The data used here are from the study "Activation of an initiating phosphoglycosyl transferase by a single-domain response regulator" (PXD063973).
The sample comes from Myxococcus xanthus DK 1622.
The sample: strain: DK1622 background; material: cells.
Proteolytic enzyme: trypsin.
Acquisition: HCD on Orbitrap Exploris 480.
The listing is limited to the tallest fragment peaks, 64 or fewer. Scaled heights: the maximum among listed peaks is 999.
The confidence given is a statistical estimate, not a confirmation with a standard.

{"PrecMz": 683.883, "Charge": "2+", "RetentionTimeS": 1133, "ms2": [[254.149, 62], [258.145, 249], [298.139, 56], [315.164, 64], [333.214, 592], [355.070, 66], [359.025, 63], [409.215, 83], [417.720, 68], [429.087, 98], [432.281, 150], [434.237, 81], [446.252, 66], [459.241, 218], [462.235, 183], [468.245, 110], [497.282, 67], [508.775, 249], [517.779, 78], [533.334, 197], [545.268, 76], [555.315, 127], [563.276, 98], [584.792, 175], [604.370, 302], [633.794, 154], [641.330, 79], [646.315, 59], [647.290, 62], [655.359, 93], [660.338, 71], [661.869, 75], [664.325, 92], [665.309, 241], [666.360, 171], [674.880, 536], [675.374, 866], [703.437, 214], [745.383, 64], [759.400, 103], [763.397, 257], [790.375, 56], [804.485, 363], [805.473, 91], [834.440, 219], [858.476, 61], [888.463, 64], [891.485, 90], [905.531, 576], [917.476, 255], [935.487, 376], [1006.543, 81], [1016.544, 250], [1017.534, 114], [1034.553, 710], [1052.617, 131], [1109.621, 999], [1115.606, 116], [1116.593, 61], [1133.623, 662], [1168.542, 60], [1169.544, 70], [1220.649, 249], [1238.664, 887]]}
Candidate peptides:
1. KEGFTTVATVVSK (99%)
Modified residues: none | Calculated monoisotopic mass: 1365.7504 Da | Explained intensity: 82% | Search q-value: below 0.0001 | Organism: Myxococcus xanthus | Measured neutral mass: 1365.751 Da
Fragment annotation: {"b2": 258.145, "b3-17": 298.139, "b3": 315.164, "y3": 333.214, "b8-17^2": 409.215, "b8^2": 417.720, "y4": 432.281, "a4": 434.237, "b9-18^2": 459.241, "b4": 462.235, "b9^2": 468.245, "b10-18^2": 508.775, "b10^2": 517.779, "y5": 533.334, "b5-18": 545.268, "y11^2": 555.315, "b5": 563.276, "y6": 604.370, "b6-18": 646.315, "b6": 664.325, "parent-18^2": 674.880, "parent-17^2": 675.374, "y7": 703.437, "b7-18": 745.383, "b7": 763.397, "y8": 804.485, "b8": 834.440, "y9": 905.531, "b9-18": 917.476, "b9": 935.487, "b10-18": 1016.544, "b10-17": 1017.534, "b10": 1034.553, "y11": 1109.621, "b11-18": 1115.606, "b11-17": 1116.593, "b11": 1133.623, "b12": 1220.649, "y12": 1238.664}